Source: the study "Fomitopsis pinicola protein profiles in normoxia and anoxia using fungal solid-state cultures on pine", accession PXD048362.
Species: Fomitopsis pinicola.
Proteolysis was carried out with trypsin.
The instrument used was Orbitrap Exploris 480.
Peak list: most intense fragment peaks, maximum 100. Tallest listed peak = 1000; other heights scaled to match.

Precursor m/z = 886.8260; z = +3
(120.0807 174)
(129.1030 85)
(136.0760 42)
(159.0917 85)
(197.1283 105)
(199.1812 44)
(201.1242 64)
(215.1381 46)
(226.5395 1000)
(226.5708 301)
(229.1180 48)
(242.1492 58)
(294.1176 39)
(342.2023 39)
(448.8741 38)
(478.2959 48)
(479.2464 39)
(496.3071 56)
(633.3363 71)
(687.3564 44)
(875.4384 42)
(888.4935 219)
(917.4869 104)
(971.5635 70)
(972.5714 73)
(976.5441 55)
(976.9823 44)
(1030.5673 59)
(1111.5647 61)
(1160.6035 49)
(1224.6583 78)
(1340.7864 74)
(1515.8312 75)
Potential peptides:
1. HEPIGVVGQIIPWNFPILMLAWK	60%
2. another sequence or form	40%
Explained peaks:
120.0807: F immonium
129.1030: y1-H2O
159.0917: W immonium
633.3363: b6
917.4869: b9
971.5635: y8
972.5714: y8 iso1
1030.5673: b10
1515.8312: y12